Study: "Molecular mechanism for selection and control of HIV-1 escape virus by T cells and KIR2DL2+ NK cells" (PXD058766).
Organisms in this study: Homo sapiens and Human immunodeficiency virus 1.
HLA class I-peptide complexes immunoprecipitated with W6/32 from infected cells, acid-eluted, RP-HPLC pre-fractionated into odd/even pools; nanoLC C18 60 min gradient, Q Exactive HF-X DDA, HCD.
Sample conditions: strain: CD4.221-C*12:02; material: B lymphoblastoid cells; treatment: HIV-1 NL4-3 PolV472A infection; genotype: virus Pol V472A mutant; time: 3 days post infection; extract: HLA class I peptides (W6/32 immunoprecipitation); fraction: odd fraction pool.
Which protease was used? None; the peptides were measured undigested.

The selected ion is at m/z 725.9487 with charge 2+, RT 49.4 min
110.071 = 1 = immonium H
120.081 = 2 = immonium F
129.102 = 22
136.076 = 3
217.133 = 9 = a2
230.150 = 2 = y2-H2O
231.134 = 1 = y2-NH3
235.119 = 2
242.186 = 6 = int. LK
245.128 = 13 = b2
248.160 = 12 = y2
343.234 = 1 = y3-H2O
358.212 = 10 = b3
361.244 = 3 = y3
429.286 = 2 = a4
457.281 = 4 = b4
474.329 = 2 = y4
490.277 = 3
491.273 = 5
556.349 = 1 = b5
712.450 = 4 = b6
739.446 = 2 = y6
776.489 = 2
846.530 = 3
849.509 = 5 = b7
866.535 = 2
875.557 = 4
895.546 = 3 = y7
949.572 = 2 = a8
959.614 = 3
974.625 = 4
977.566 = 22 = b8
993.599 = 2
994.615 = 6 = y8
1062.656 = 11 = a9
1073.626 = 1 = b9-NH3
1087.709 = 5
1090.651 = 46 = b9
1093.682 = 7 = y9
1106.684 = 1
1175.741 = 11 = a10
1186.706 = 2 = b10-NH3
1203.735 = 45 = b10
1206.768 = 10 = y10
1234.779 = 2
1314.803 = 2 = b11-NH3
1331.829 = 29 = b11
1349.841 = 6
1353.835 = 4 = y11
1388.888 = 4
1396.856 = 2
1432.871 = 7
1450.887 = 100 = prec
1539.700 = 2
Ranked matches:
1) PFLVVRHQLLKT - 99%
Calculated mass: 1449.8820 Da; Matched intensity: 82%; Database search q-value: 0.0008; Source protein: Cytochrome c oxidase subunit 7C, mitochondrial (COX7C, P15954); Position in protein: 52-63